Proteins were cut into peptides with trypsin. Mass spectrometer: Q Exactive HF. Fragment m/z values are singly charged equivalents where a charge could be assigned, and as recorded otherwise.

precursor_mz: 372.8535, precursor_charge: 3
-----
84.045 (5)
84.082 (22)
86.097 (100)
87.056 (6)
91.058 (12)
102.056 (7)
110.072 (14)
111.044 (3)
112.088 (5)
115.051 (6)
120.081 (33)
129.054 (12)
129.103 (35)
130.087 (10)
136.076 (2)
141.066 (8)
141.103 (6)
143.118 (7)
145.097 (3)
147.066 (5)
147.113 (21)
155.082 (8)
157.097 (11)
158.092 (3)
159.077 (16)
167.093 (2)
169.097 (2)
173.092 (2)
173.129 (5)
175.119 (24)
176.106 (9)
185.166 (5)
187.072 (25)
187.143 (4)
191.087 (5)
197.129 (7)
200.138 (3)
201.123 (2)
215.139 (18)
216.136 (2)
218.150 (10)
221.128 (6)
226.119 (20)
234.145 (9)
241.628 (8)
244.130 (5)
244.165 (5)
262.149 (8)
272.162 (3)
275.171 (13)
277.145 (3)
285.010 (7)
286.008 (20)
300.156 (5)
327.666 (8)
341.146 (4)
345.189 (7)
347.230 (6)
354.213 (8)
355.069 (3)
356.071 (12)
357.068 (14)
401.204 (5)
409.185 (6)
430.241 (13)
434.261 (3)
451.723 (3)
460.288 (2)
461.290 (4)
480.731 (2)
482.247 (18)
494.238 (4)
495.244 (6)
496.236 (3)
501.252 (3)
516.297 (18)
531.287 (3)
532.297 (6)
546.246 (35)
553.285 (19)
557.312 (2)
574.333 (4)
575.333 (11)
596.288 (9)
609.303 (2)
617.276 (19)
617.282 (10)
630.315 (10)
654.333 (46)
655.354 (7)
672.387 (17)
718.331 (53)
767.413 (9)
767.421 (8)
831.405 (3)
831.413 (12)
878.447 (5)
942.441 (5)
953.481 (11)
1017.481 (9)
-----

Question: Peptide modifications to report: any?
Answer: Yes, as follows: oxidation on M8.

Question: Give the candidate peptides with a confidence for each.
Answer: VGEITAHM(+15.99)SR
How sure: confident

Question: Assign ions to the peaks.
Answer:
84.045	E-H2O immonium
86.097	L/I immonium
102.056	E immonium
110.072	H immonium
112.088	R-NH3 immonium
129.103	a2
157.097	b2
158.092	y1-NH3
175.119	y1
262.149	y2
300.156	int. GEI
345.189	y3-CH4SO
401.204	int. GEIT
409.185	y3
480.731	y8(2+)
482.247	y4-CH4SO
546.246	y4
553.285	y5-CH4SO
617.282	y5
654.333	y6-CH4SO
718.331	y6
767.413	y7-CH4SO
831.413	y7
942.441	b9
953.481	y9-CH4SO
1017.481	y9

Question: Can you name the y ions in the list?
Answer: y1, y2, y3, y4, y5, y6, y7, y8 and y9.